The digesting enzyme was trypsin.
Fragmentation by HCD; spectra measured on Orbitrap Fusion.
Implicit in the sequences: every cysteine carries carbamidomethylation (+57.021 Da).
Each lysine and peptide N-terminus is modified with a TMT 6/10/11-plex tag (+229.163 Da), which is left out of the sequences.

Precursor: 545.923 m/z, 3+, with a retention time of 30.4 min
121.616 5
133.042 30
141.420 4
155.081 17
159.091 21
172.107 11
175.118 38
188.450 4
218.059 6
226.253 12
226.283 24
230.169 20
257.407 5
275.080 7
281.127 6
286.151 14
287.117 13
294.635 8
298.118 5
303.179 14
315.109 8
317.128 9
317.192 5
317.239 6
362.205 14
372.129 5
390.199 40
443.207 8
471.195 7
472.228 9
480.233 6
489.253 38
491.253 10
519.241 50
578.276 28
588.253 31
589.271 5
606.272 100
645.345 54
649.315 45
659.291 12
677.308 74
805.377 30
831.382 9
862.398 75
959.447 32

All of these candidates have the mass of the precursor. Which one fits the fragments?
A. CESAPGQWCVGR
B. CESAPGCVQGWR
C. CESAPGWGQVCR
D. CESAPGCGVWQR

The answer is CESAPGCGVWQR, option D.

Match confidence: 99%
Labelled peaks: 133.042 -> imm(C(cam)) | 155.081 -> internal-PG | 159.091 -> imm(W) | 175.118 -> y1 | 218.059 -> internal-GC | 230.169 -> cleaved tag | 275.080 -> internal-GCG | 286.151 -> y2-NH3 | 303.179 -> y2 | 315.109 -> internal-PGC | 317.128 -> internal-CGV | 362.205 -> a1 | 372.129 -> internal-PGCG | 390.199 -> b1 | 472.228 -> y3-NH3 | 480.233 -> y8++ | 489.253 -> y3 | 519.241 -> b2 | 578.276 -> a3 | 606.272 -> b3 | 645.345 -> y5 | 649.315 -> a4 | 659.291 -> b4-H2O | 677.308 -> b4 | 805.377 -> y6 | 831.382 -> b6 | 862.398 -> y7 | 959.447 -> y8